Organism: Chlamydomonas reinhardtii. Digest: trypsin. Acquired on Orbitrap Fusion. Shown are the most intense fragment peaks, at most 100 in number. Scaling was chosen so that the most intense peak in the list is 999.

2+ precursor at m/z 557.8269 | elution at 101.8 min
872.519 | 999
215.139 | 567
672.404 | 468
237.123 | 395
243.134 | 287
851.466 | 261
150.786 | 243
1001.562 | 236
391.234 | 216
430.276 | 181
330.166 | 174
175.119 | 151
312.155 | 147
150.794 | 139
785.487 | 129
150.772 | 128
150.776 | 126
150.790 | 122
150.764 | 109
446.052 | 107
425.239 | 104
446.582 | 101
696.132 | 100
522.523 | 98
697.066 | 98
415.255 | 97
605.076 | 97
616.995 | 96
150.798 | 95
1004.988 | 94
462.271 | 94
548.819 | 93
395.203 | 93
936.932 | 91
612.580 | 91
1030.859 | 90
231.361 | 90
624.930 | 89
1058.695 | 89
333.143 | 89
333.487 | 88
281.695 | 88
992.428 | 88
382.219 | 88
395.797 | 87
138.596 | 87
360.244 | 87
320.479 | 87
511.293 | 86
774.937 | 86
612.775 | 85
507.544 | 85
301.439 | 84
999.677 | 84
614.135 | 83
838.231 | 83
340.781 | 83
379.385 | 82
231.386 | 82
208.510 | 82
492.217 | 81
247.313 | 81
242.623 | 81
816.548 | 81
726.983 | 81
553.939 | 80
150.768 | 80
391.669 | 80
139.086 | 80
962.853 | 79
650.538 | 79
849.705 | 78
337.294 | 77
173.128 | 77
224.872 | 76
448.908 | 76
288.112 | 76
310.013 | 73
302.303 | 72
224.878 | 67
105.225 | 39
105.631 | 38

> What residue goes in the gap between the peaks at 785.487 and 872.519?
The gap comes to 87.032. The residue that fits is serine (S), residue mass 87.032.

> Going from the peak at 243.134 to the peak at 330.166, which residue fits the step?
The gap equals 87.032 and corresponds to serine (S), which has a residue mass of 87.032.

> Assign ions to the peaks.
175.119,y1
215.139,a2
243.134,b2
312.155,b3-H2O
330.166,b3
425.239,b4-H2O
430.276,y4
548.819,p-H2O++
672.404,y6
785.487,y7
872.519,y8
1001.562,y9

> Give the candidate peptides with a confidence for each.
IESLLEAALR (confidence 0.99)